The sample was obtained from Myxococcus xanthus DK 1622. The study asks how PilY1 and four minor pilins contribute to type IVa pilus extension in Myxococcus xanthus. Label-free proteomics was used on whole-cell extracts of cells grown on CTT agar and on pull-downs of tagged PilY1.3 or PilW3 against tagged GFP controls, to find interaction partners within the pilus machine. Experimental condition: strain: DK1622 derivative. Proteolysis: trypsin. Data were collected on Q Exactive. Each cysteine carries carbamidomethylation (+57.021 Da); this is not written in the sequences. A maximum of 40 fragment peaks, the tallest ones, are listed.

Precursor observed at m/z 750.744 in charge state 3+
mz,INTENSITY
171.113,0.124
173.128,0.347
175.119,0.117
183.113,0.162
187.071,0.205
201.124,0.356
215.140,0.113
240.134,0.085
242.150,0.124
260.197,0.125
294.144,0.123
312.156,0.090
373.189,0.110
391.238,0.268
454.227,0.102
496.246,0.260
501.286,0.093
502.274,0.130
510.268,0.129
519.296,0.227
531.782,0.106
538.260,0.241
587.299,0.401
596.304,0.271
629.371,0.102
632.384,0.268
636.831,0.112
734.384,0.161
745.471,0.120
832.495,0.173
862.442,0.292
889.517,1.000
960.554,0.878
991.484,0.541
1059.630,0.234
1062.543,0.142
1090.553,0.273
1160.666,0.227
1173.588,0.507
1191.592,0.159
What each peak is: 171.113 -> internal-VA; 173.128 -> internal-VT-CO; 183.113 -> internal-VT-H2O; 187.071 -> b2+; 201.124 -> internal-VT; 215.140 -> internal-LT; 242.150 -> internal-LQ; 260.197 -> y2+; 373.189 -> internal-LQM; 391.238 -> y3+; 454.227 -> internal-PVQE; 496.246 -> b9++; 501.286 -> y4-H2O+; 502.274 -> y4-NH3+; 510.268 -> a5+; 519.296 -> y4+; 538.260 -> b5+; 587.299 -> b11-H2O++; 596.304 -> b11++; 632.384 -> y5+; 636.831 -> b12-H2O++; 734.384 -> b7+; 745.471 -> y6+; 832.495 -> y7+; 862.442 -> b8+; 889.517 -> y8+; 960.554 -> y9+; 991.484 -> b9+; 1059.630 -> y10+; 1090.553 -> b10+; 1160.666 -> y11+; 1173.588 -> b11-H2O+; 1191.592 -> b11+
Call: GELTHPVQEVTVAGSLLQMLK
How sure: firm
PTMs: none
Elemental formula: C99H168N26O31S
Share of listed intensity explained: 92%
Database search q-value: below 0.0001
Measured neutral mass: 2249.210 Da
Stretches of unproven order: G1-E2, L3-H5, P6-V7, L20-K21